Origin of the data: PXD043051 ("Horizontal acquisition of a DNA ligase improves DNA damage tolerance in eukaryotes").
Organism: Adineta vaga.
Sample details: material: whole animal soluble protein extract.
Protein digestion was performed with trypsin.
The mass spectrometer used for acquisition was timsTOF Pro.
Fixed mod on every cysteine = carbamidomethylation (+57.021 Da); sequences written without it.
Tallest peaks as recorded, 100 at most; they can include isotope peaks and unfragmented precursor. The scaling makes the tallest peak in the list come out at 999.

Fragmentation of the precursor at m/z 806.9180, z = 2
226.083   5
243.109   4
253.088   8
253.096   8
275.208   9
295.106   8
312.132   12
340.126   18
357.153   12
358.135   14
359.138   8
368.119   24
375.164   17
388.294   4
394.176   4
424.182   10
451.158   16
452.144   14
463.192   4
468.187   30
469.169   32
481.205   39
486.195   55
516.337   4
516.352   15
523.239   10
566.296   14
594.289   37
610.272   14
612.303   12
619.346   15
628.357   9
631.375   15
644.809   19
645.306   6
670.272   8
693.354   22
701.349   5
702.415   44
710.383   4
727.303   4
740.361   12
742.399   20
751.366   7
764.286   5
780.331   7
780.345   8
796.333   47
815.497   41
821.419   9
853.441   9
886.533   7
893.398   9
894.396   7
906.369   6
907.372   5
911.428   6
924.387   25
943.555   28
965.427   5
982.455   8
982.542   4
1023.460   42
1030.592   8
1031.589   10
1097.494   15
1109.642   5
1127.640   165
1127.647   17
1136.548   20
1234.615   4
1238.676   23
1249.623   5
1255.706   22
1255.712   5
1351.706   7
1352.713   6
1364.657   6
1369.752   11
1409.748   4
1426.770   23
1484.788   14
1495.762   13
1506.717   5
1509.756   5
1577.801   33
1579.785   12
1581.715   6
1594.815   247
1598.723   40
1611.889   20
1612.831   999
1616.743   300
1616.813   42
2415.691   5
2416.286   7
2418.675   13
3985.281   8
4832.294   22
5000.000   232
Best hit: EGGNQPSGALADQIKK (prob. 0.99)
Chemical formula: C67H113N21O25; Precursor error: -0.1 ppm; Matched intensity: 51%; Cleavages seen: 14 of 15; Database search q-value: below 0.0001; Precursor neutral mass: 1611.821 Da
What each peak is:
b3-H2O: 226.08
y2: 275.21
b4-H2O: 340.13
b4: 358.14
y3: 388.29
b5-H2O: 468.19
b5-NH3: 469.17
b5: 486.20
y4: 516.35
y12-H2O^2: 619.35
y12^2: 628.36
y5: 631.38
b7: 670.27
y6: 702.42
b8: 727.30
y15^2: 742.40
b9-H2O: 780.33
y7: 815.50
y8: 886.53
b10-H2O: 893.40
b10-H2O 13C: 894.40
b10: 911.43
y9: 943.56
b11-NH3: 965.43
b11: 982.46
y10: 1030.59
b12: 1097.49
y11-H2O: 1109.64
y11: 1127.64
y12-NH3: 1238.68
y12: 1255.71
y13: 1369.75
y14-NH3: 1409.75
y14: 1426.77
p: 1612.83